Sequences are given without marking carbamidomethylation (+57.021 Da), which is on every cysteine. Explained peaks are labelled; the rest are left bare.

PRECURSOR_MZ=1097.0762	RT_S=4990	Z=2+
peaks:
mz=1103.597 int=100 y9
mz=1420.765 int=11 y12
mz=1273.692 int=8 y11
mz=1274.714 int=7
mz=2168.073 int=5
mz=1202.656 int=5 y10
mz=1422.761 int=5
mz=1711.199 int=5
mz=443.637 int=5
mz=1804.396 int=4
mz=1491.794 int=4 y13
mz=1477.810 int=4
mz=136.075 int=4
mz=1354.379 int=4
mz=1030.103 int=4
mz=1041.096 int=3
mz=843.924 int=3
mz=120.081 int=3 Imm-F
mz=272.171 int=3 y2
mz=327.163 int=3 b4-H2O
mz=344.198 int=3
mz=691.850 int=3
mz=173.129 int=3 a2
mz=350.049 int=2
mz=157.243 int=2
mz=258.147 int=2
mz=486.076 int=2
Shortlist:
1. SISGLEDAFAVPFVQNVFPR: probable
Elemental formula: C102H153N25O29
Error: +5.1 ppm
Cleavages seen: 6 of 19
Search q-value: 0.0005

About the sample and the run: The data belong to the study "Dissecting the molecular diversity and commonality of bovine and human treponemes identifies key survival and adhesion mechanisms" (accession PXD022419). Recorded for this sample: material: cell pellet. Proteolysis: trypsin. The spectra were recorded on Q Exactive.